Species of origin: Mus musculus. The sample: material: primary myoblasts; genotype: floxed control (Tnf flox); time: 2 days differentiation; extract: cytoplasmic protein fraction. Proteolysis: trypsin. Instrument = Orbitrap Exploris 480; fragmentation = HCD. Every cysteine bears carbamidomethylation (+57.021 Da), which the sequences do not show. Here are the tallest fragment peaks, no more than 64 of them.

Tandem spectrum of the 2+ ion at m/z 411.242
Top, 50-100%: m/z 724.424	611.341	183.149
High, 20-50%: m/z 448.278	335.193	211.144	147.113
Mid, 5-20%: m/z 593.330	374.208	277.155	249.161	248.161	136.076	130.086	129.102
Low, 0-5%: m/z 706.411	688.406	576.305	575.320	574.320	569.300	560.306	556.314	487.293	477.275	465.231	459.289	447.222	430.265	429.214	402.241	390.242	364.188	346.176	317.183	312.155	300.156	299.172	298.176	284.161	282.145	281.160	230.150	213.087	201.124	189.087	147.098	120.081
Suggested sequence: PLYLSTK (0.99)
PTMs: none | Molecular formula: C39H64N8O11 | Theoretical neutral mass: 820.4695 Da | Intensity explained: 94% | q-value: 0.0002
Fragment matches: 129.10 = y1-H2O | 130.09 = y1-NH3 | 136.08 = imm. Y | 147.11 = y1 | 183.15 = a2 | 189.09 = int(ST) | 201.12 = int(LS) | 211.14 = b2 | 230.15 = y2-H2O | 248.16 = y2 | 249.16 = int(LY-CO) | 277.16 = int(LY) | 317.18 = y3-H2O | 335.19 = y3 | 346.18 = int(YLS-H2O) | 364.19 = int(YLS) | 374.21 = b3 | 390.24 = int(LYL) | 402.24 = p-H2O(2+) | 430.27 = y4-H2O | 448.28 = y4 | 465.23 = int(YLST) | 477.28 = int(LYLS) | 487.29 = b4 | 556.31 = b5-H2O | 574.32 = b5 | 593.33 = y5-H2O | 611.34 = y5 | 706.41 = y6-H2O | 724.42 = y6